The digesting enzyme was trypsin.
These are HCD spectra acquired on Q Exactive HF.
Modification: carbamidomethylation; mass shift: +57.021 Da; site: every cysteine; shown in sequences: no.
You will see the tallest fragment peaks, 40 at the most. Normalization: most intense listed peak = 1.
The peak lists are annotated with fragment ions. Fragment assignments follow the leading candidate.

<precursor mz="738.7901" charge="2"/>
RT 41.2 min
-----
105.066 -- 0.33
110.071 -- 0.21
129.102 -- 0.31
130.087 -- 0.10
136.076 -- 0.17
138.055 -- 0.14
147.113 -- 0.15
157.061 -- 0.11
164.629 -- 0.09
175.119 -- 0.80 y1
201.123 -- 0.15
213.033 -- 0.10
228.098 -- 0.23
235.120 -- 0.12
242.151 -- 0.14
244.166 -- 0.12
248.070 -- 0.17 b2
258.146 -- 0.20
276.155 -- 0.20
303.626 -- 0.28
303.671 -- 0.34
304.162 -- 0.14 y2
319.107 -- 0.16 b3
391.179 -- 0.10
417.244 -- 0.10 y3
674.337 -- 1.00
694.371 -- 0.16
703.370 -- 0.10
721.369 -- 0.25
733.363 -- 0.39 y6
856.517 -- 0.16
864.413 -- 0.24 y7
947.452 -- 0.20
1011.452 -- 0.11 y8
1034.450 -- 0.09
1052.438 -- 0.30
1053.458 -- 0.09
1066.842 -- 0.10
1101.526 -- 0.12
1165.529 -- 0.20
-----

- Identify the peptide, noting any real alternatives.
  1. SCAM[+15.9949]M[+15.9949]MGCVIER 95%

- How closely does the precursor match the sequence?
  With a calculated m/z of 738.7922, the error comes to -2.9 ppm.

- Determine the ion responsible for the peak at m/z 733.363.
  For m/z 733.363, the assignment is y6: the last 6 residues (GCVIER), charge 1+.

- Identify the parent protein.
  Large ribosomal subunit protein mL39 (MRPL39, Q9NYK5, Homo sapiens), residues 145 to 156.

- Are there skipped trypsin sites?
  No site was missed.